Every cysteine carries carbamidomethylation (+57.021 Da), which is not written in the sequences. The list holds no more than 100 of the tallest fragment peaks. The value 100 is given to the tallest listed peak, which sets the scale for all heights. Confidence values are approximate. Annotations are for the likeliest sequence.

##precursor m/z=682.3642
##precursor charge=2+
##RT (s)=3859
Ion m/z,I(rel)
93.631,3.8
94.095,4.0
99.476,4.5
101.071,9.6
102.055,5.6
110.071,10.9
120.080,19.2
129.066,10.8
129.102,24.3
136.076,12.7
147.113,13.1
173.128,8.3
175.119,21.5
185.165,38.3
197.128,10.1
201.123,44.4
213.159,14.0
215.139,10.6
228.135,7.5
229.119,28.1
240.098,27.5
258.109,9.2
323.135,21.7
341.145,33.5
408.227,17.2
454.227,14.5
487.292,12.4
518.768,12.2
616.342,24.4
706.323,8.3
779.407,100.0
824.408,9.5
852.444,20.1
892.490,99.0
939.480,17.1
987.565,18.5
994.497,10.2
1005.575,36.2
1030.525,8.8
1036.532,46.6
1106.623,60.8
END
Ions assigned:
y1	175.119
y5	616.342
y6	779.407
y7	892.490
y8	1005.575
y9	1106.623
b2	258.109
y8-H2O	987.565
b2-H2O	240.098
b3-H2O	341.145
b4-H2O	454.227
a1	102.055
internal-TL-H2O	197.128
internal-TL	215.139
immonium Q	101.071
immonium Y	136.076
Assignment: EQTLLYEQALR (confidence 99%)
Modified residues: none | Calculated monoisotopic mass: 1362.7143 Da | Error: -0.4 ppm | Intensity explained: 54% | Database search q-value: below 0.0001 | Protein: Uncharacterized protein (TGME49_232080, S8GK56) | Position in protein: 4648-4658 | Precursor neutral mass: 1362.714 Da

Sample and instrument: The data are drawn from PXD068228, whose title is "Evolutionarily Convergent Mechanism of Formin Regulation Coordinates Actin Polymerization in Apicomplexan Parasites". organism=Toxoplasma gondii ME49. Bead-bound proteins boiled in reducing buffer, partly separated on 12% Bis-Tris gel, Coomassie-stained, excised, reduced, alkylated, trypsin-digested in gel; 2 h C18 nanoLC on Orbitrap Eclipse, data-dependent HCD MS2. Recorded for this sample: strain: ME49; extract: in-gel tryptic digest. The peptides result from digestion with trypsin. Spectrometer: Orbitrap Eclipse.